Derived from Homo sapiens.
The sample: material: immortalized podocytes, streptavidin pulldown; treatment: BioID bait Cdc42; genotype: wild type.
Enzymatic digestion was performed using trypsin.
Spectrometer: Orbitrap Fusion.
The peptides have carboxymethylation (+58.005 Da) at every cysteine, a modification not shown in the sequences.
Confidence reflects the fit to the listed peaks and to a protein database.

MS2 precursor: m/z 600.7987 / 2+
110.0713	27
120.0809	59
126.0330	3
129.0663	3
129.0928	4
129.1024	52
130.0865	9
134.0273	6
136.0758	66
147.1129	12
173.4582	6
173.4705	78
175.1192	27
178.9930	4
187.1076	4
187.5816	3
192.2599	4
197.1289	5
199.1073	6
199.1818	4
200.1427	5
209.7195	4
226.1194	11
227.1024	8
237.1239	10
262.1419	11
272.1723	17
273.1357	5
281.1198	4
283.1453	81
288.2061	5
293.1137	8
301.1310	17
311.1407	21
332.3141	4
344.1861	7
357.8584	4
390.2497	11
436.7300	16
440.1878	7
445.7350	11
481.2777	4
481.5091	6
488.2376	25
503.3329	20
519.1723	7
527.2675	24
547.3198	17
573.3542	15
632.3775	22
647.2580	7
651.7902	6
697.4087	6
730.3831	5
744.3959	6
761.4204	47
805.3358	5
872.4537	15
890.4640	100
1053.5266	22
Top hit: FYEEELSKR
ID confidence: 99%
Mass error: +0.5 ppm
Bond coverage: 7 of 8
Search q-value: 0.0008
Protein match: Serine/threonine-protein kinase MRCK alpha (CDC42BPA, Q5VT25)
Position in protein: 699-707
Organism: Homo sapiens
Neutral mass: 1199.583 Da
Specificity: one end was not made by the enzyme
Identified fragments: 175.1192 [y1], 390.2497 [y3], 503.3329 [y4], 632.3775 [y5], 761.4204 [y6], 890.4640 [y7], 445.7350 [y7++], 1053.5266 [y8], 527.2675 [y8++], 311.1407 [b2], 440.1878 [b3], 744.3959 [y6-NH3], 872.4537 [y7-H2O], 436.7300 [y7-H2O++], 283.1453 [a2], 293.1137 [internal-YE], 120.0809 [immonium F], 136.0758 [immonium Y]